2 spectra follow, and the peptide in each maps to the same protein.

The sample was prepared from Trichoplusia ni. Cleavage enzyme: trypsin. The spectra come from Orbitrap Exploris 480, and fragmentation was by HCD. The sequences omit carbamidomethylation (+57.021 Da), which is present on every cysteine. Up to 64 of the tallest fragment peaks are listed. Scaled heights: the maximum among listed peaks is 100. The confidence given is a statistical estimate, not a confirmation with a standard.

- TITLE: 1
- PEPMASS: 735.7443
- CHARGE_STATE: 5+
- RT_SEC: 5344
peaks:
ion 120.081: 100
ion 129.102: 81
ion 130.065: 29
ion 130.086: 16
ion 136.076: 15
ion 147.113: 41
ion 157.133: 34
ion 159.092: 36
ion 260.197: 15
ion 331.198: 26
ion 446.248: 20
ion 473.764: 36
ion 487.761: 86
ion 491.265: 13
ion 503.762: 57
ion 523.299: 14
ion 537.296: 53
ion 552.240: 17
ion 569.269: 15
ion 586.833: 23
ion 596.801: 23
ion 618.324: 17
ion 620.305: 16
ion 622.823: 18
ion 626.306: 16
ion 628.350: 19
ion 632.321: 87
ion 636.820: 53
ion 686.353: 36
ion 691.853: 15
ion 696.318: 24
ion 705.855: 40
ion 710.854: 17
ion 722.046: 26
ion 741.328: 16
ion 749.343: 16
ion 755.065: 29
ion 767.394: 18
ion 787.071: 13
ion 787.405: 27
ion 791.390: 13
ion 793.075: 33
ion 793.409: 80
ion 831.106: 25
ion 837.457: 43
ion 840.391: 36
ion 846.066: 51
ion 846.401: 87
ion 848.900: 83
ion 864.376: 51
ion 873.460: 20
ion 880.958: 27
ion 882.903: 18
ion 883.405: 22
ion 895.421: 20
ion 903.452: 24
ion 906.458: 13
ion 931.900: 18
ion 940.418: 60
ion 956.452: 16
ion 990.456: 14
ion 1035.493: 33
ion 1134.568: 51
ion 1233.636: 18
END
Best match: VRHRLNDDWAFGNDVDARPWDFQDEECALK (99%)
Assignments: 147.113 -> y_1, 260.197 -> y_2, 491.265 -> y_4, 620.305 -> y_5, 749.343 -> y_6, 864.376 -> y_7, 882.903 -> y_14^2, 940.418 -> y_15^2, 446.248 -> b_7^2, 503.762 -> b_8^2, 596.801 -> b_9^2, 632.321 -> b_10^2, 705.855 -> b_11^2, 791.390 -> b_13^2, 848.900 -> b_14^2, 846.066 -> b_21^3, 129.102 -> y_1-H2O, 130.086 -> y_1-NH3, 931.900 -> y_15-NH3^2, 120.081 -> b_2-NH3^2, 840.391 -> b_14-NH3^2, 159.092 -> immonium W, 846.401 -> b_21^3 M+1, 883.405 -> y_14^2 M+1

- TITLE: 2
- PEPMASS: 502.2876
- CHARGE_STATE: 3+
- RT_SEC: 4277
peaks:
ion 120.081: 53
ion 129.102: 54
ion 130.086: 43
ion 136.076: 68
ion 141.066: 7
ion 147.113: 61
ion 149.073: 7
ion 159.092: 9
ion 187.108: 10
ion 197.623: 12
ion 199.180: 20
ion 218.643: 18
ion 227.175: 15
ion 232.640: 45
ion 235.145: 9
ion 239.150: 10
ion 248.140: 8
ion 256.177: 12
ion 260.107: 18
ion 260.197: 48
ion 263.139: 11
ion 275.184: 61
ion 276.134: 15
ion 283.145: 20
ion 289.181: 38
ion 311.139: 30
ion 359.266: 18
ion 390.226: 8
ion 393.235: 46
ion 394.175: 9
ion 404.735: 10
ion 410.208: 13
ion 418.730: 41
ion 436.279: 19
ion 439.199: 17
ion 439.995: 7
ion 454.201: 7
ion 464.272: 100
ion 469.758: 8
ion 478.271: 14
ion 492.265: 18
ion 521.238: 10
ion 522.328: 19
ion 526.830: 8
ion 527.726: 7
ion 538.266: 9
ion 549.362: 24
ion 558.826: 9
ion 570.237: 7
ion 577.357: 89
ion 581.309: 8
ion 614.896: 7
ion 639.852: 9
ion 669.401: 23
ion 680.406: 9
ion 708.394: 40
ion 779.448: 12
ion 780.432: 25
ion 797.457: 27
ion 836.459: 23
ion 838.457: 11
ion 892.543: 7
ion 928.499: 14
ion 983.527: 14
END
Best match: VRHALMQFYVLK (99%)
Assignments: 147.113 -> y_1, 260.197 -> y_2, 359.266 -> y_3, 522.328 -> y_4, 669.401 -> y_5, 797.457 -> y_6, 928.499 -> y_7, 256.177 -> b_2, 393.235 -> b_3, 464.272 -> b_4, 232.640 -> b_4^2, 577.357 -> b_5, 289.181 -> b_5^2, 708.394 -> b_6, 836.459 -> b_7, 418.730 -> b_7^2, 983.527 -> b_8, 492.265 -> b_8^2, 129.102 -> y_1-H2O, 130.086 -> y_1-NH3, 780.432 -> y_6-NH3, 239.150 -> b_2-NH3, 120.081 -> b_2-NH3^2, 436.279 -> a_4, 549.362 -> a_5, 680.406 -> a_6, 235.145 -> int. YV-CO, 248.140 -> int. QF-CO, 260.107 -> int. MQ, 263.139 -> int. YV, 276.134 -> int. QF, 283.145 -> int. FY-CO, 311.139 -> int. FY, 410.208 -> int. FYV, 439.199 -> int. QFY, 538.266 -> int. QFYV, 570.237 -> int. MQFY, 136.076 -> immonium Y

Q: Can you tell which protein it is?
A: Striatin-interacting protein 1 (LOC113500551, A0A7E5W910).

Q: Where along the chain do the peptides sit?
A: VRHALMQFYVLK (685-696), VRHRLNDDWAFGNDVDARPWDFQDEECALK (724-753).

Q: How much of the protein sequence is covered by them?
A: That is 42 of 823 residues, so 5%.